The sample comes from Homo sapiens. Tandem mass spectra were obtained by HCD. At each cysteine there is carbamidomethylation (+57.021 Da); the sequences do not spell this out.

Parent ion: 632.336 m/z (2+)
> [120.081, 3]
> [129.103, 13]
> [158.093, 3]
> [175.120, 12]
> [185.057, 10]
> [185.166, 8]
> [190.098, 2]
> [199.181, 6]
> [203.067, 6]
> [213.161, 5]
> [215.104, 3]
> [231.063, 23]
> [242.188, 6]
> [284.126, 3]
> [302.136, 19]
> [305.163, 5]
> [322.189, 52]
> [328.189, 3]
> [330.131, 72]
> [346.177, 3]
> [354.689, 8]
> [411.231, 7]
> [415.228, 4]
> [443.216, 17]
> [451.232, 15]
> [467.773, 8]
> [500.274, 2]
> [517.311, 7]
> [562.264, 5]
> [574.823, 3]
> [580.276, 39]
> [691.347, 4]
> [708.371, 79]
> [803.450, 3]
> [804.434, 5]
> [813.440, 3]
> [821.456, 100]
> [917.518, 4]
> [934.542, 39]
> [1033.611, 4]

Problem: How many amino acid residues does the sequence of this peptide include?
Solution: 10 residues long.

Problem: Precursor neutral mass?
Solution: It is 1262.657 Da, since (m/z − 1.00728) × 2 gives that value.

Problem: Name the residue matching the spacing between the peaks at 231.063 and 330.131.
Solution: The distance between the peaks is 99.068, which fits the residue mass of valine (V), 99.068.

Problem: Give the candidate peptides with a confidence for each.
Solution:
1) DDVILKEEFR | 99%

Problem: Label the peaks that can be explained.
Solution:
- 821.456: y6+
- 708.371: y5+
- 330.131: b3+
- 322.189: y2+
- 934.542: y7+
- 580.276: y4+
- 231.063: b2+
- 302.136: a3+
- 443.216: b4+
- 451.232: y3+
- 175.120: y1+
- 185.166: int(VI-CO)
- 354.689: y5++
- 467.773: y7++
- 411.231: y6++
- 517.311: y8++
- 203.067: a2+
- 242.188: int(LK)
- 562.264: y4-H2O+
- 804.434: y6-NH3+
- 213.161: int(VI)
- 305.163: y2-NH3+
- 691.347: y5-NH3+
- 1033.611: y8+
- 917.518: y7-NH3+
- 215.104: int(DV)
- 120.081: immonium F
- 158.093: y1-NH3+
- 813.440: b7+
- 346.177: y5-NH3++
- 328.189: int(DVI)
- 803.450: y6-H2O+
- 574.823: y9++
- 500.274: int(LKEE)